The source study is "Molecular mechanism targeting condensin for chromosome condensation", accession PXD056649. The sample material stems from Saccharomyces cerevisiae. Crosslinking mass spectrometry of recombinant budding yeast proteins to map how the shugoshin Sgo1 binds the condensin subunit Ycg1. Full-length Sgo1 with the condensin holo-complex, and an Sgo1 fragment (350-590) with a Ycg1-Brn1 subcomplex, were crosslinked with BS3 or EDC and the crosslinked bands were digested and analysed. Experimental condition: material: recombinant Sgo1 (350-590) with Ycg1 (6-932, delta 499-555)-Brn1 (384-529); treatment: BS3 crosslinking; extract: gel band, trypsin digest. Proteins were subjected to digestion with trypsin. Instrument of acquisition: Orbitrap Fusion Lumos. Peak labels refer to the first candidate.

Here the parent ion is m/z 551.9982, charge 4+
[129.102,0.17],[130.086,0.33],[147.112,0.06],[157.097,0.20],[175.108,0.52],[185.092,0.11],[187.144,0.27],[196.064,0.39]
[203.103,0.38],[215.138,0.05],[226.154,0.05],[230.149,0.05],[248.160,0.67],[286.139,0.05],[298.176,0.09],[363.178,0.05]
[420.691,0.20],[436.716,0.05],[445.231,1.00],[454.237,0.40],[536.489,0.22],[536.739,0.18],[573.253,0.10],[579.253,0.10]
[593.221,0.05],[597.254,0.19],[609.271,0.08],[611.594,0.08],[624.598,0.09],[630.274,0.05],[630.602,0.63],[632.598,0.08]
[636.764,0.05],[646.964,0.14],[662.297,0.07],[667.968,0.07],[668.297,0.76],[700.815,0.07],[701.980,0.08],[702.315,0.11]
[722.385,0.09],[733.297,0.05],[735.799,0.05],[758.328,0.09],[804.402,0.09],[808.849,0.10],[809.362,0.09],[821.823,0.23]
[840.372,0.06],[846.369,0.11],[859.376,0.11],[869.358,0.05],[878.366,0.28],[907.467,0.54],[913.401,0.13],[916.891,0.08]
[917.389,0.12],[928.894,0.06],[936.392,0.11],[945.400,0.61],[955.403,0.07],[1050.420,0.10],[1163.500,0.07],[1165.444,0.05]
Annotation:
129.102 y(1)-H2O
130.086 y(1)-NH3
147.112 y(1)
175.108 a(2)
185.092 b(2)-H2O
187.144 TI-CO internal
203.103 b(2)
215.138 TI internal
230.149 y(2)-H2O
248.160 y(2)
286.139 IGD internal
298.176 b(3)-H2O
363.178 y(6)^2+
420.691 y(7)^2+
573.253 y(15)^3+
579.253 y(10)^2+
597.254 y(5)
611.594 y(16)^3+
630.602 y(17)^3+
636.764 y(11)^2+
668.297 y(18)^3+
700.815 y(12)^2+
701.980 y(19)^3+
702.315 y(19)^3+ iso1
758.328 y(13)^2+
808.849 y(14)^2+
840.372 y(7)
859.376 y(15)^2+
913.401 y(17)-CH4SO^2+
916.891 y(16)^2+
917.389 y(16)^2+ iso1
936.392 y(17)-H2O^2+
945.400 y(17)^2+
955.403 y(8)
Possible identities:
1. TTIGDTTDKN(deam)TTDDKSM(ox)DTK [confident]
Modified residues: deamidation on N10 and oxidation on M17; Molecular formula: C86H145N23O42S; Matched intensity: 57%; Bonds covered: 16 of 19; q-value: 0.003; Source protein: Condensin complex subunit 2 (BRN1, P38170); Observed mass: 2203.964 Da; Order taken from the database: S16-D18